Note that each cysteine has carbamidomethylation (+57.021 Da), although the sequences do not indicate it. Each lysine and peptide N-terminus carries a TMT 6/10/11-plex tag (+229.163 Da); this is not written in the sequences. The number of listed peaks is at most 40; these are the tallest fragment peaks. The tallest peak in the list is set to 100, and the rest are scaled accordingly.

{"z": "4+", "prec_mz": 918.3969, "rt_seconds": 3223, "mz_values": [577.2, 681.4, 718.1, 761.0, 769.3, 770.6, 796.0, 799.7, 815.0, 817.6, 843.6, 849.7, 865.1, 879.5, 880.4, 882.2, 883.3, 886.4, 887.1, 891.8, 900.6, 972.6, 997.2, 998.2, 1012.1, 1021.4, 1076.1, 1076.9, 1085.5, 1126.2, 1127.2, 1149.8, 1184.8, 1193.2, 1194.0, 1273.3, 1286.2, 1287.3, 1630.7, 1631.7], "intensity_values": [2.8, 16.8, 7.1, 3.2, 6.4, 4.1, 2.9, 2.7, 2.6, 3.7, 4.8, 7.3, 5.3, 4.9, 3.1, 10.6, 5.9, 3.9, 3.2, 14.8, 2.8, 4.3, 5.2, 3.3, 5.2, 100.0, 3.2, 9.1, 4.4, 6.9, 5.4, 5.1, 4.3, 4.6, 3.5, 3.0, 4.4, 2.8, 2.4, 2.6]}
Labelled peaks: 577.2 y5, 770.6 y13^2+, 879.5 y15^2+, 1021.4 y18^2+, 681.4 y18^3+, 891.8 y23^3+, 769.3 b4, 882.2 b5, 997.2 b6, 1126.2 b7, 1286.2 b8, 883.3 b5 M+1, 998.2 b6 M+1, 1127.2 b7 M+1, 1287.3 b8 M+1
Peptide: TCYDIDECSEQPSVCGSHTICNNHPGTFR
Confidence in the match: 90%
Error: +1.1 ppm
Matched intensity: 65%
Backbone bonds with an ion: 9 of 28
From protein: Nidogen-1 (NID1, P14543)
Location: 707-735
Order taken from the database: T1-D4, S9-Q11, P12-V14, C15-G16, S17-H24, P25-R29

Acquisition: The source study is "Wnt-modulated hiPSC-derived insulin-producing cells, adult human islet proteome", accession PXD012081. The sample derives from Homo sapiens. Recorded for this sample: run type: fraction series; material: hiPSC-derived pancreatic endocrine cells and adult pancreatic islets (mixed in TMT pool); extract: basic pH reversed-phase peptide fraction. Enzymatic digestion was performed using trypsin. The fragmentation method was CID, and the measurements were made on Orbitrap Fusion. Fragment masses are of low resolution, good to about 0.5 m/z.